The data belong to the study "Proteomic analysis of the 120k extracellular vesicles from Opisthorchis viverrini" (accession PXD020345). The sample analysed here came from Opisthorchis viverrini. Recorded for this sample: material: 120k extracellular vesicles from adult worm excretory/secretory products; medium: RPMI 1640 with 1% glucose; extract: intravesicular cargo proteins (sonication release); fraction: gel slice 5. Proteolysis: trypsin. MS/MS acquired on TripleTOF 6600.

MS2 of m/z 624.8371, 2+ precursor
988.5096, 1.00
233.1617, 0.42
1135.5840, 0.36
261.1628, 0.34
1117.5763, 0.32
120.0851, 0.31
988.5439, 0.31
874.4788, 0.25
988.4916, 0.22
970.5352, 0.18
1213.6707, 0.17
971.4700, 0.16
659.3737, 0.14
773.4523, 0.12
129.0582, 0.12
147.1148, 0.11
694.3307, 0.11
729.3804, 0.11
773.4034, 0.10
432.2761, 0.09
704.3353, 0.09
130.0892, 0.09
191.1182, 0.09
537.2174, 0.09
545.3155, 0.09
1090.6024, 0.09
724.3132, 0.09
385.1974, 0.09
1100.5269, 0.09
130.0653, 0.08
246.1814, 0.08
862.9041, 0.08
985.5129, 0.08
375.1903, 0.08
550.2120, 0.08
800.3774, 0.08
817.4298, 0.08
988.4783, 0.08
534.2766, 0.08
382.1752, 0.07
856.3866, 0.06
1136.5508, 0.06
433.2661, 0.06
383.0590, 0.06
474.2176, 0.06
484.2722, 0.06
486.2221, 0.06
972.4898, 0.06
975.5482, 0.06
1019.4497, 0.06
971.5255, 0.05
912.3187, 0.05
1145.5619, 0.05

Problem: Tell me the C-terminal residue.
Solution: K (lysine).

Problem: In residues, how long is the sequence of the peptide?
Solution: 10 residues long.

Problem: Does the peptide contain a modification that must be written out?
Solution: None to report.

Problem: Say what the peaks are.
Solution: y1 +K = 147.1148, y2 +V = 246.1814, y3 +W = 432.2761, y5 +NL = 659.3737, y6 +N = 773.4523, y7 +T = 874.4788, y8 +N = 988.5096, y9 +F = 1135.5840, b2 +IF = 261.1628, b3 +N = 375.1903, b6 +TNN = 704.3353, b7 +L = 817.4298, y1-NH3 = 130.0892, y8-H2O = 970.5352, y8-NH3 = 971.4700, y9-H2O = 1117.5763, b7-NH3 = 800.3774, b8-H2O = 985.5129, a2 = 233.1617, y8-H2O iso1 = 971.5255, y8-NH3 iso1 = 972.4898

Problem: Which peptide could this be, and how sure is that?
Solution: IFNTNNLWVK
Estimated confidence: secure, 99%

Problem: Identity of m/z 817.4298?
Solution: The annotation at m/z 817.4298 is b7, which stands for the first 7 residues (IFNTNNL), charge 1+.